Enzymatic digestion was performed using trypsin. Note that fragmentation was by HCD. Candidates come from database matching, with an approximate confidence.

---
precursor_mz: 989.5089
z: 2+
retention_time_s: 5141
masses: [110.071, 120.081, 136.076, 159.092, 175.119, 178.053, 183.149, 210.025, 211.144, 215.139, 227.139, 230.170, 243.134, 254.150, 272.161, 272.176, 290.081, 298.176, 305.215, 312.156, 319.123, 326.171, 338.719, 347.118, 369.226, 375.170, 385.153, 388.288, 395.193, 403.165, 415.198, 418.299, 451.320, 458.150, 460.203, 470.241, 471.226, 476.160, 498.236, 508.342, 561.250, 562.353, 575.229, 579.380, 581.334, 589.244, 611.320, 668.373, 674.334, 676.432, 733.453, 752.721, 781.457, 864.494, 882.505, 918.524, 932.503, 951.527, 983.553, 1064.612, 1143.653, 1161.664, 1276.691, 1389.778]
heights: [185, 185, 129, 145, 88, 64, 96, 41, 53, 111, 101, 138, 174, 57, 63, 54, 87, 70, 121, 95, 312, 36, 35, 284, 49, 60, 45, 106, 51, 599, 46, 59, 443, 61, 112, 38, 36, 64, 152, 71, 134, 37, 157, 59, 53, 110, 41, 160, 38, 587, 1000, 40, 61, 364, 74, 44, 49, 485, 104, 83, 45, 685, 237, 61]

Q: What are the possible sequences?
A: {"LEC(cam)WIDPLSMGPQK(tmtpro)": 0.99}

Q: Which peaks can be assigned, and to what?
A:
733.453 → y(4)
1161.664 → y(8)
403.165 → b(3)
676.432 → y(3)
951.527 → y(6)
451.320 → y(1)
864.494 → y(5)
319.123 → int. C(cam)W-CO
347.118 → int. C(cam)W
1276.691 → y(9)
243.134 → b(2)
575.229 → int. C(cam)WID
159.092 → immonium W
561.250 → a(4)
305.215 → tag ion
460.203 → int. C(cam)WI
215.139 → a(2)
589.244 → b(4)
183.149 → int. PL-CO
290.081 → int. EC(cam)
1064.612 → y(7)
298.176 → int. PLS
476.160 → int. EC(cam)W
458.150 → int. EC(cam)W-H2O
1389.778 → y(10)
375.170 → a(3)
579.380 → y(2)
211.144 → int. PL
581.334 → y(8)++
415.198 → int. WID
385.153 → b(3)-H2O
1143.653 → y(8)-H2O
562.353 → y(2)-NH3
326.171 → int. IDP